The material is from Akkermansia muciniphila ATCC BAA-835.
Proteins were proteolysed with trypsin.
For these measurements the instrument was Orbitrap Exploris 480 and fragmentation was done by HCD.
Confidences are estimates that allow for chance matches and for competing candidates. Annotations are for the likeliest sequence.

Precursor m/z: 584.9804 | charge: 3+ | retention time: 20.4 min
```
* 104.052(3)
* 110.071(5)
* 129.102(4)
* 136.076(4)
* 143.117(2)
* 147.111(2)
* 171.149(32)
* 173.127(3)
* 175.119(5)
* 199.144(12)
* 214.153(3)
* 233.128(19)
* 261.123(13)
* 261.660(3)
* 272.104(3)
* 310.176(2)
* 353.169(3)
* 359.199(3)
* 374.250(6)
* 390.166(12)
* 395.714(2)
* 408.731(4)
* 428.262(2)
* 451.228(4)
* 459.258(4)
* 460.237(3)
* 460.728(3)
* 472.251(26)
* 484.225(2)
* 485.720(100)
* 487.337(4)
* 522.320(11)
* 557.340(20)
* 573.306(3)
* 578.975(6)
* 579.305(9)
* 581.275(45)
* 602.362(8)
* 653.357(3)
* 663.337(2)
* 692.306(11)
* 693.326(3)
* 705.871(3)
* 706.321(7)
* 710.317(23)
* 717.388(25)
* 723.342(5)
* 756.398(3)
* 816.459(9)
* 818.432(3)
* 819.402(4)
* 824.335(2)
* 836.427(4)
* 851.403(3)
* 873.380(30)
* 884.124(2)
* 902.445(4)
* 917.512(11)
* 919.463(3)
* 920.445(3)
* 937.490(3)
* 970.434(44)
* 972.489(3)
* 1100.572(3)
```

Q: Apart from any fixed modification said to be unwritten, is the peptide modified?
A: None.

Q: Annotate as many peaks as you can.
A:
175.119 → y1+
374.250 → y3+
487.337 → y4+
602.362 → y5+
717.388 → y6+
359.199 → y6++
816.459 → y7+
408.731 → y7++
917.512 → y8+
459.258 → y8++
705.871 → y13++
756.398 → y14++
723.342 → b7+
836.427 → b8+
706.321 → b7-NH3+
353.169 → b7-H2O++
819.402 → b8-NH3+
919.463 → b9-H2O+
920.445 → b9-NH3+
460.237 → b9-H2O++
460.728 → b9-NH3++
214.153 → a2+
578.975 → precursor-H2O+++
579.305 → precursor-NH3+++
110.071 → imm. H

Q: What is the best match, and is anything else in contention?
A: QLTHDAGLTVDDIAKR (prob. 0.99)

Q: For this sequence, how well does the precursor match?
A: m/z calculated: 584.9795. Resulting error: +1.6 ppm.

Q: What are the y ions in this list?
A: y1, y3, y4, y5, y6, y7, y8, y13 and y14.